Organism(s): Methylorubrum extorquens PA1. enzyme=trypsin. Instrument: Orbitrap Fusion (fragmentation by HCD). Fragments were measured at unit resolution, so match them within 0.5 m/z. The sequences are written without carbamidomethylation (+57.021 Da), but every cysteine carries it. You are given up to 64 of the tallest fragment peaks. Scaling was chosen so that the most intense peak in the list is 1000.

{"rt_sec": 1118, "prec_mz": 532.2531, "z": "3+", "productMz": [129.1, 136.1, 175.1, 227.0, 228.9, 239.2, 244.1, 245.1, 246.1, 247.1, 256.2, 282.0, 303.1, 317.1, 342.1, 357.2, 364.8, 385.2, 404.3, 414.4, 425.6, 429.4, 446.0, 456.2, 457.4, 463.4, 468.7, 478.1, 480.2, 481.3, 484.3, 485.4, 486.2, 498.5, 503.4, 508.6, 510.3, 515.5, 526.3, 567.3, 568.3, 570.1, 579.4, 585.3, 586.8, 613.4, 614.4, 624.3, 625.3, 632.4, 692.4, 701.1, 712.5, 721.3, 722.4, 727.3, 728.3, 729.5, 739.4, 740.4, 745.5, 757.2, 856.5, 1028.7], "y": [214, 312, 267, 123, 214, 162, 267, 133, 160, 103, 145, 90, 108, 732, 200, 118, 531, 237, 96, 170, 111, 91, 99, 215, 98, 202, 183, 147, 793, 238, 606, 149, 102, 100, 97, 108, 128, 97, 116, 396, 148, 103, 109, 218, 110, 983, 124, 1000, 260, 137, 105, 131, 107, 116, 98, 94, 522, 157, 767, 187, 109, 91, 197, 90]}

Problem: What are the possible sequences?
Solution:
  VREVEDQDGSYAAR 99%

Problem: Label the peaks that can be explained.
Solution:
624.3,y6
613.4,b5
480.2,y4
739.4,y7
317.1,y3
484.3,b4
364.8,b6++
728.3,b6
567.3,y5
136.1,immonium Y
175.1,y1
625.3,y6 M+1
481.3,y4 M+1
385.2,b3
585.3,a5
856.5,b7
740.4,y7 M+1
239.2,b2-NH3
246.1,y2
729.5,b6 M+1
485.4,b4 M+1
568.3,y5 M+1
256.2,b2
614.4,b5 M+1
357.2,a3
526.3,precursor-H2O+++
486.2,b8++

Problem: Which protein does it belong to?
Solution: RNA polymerase sigma factor (ecfG, A0A1S1P3C6), residues 141 to 154.

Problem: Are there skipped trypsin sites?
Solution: Yes; the enzyme missed 1, after R2.